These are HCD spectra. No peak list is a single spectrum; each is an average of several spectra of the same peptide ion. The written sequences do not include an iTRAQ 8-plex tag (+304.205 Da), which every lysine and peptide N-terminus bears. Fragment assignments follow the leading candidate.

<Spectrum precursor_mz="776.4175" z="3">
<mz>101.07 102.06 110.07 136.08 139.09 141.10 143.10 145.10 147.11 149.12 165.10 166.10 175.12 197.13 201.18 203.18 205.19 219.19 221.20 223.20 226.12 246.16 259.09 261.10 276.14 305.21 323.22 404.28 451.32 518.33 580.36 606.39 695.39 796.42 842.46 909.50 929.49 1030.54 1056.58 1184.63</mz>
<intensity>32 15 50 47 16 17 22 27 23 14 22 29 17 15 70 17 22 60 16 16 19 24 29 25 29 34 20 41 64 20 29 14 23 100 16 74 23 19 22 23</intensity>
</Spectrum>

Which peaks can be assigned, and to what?
451.32: y1, 580.36: y2, 695.39: y3, 842.46: y4, 929.49: y5, 1030.54: y6, 404.28: b1, 518.33: b2, 796.42: b4, 909.50: b5, 1056.58: b6, 1184.63: b7, 276.14: int(FQ), 101.07: imm(Q), 102.06: imm(E), 136.08: imm(Y), 305.21: intact tag

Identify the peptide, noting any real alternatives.
1. VNYDIFQLTSFDEK 99%

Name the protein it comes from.
Mannosyl-D-glycerate transport/metabolism system repressor MngR (mngR, P13669), residues 74 to 87.

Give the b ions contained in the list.
b1, b2, b4, b5, b6 and b7.

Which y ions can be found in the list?
y1, y2, y3, y4, y5 and y6.